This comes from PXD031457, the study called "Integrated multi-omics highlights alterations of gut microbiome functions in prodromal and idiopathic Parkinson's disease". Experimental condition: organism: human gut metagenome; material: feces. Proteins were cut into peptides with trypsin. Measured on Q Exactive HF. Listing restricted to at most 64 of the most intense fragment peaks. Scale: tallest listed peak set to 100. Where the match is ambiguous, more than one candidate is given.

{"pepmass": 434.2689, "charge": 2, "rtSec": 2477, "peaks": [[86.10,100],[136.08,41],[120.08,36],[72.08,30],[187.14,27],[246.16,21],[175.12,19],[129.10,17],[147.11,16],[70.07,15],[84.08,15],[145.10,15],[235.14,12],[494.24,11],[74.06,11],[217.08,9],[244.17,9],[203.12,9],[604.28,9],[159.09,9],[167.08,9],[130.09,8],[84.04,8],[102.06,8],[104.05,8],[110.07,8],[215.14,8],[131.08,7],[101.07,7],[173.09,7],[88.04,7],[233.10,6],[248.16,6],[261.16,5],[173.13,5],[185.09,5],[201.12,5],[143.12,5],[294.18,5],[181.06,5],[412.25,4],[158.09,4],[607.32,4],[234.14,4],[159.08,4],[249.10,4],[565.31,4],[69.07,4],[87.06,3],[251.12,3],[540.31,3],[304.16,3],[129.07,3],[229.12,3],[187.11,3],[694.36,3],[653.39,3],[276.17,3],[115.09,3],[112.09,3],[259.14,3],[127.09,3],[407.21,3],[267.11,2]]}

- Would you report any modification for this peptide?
  None.

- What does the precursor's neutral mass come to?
  866.523 Da; that is (m/z − 1.00728) times 2.

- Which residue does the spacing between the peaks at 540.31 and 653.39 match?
  Observed difference: 113.08. Matching residue: leucine or isoleucine (L/I). Residue mass: 113.08.

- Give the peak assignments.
  70.07 [imm(P)], 74.06 [a1], 84.08 [imm(K-NH3)], 86.10 [imm(L/I)], 129.10 [y1-H2O], 130.09 [y1-NH3], 147.11 [y1], 187.14 [a2], 215.14 [b2], 244.17 [y2], 412.25 [y4], 540.31 [y6], 653.39 [y7]

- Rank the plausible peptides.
  TLIGAPAPK (firm, 98%)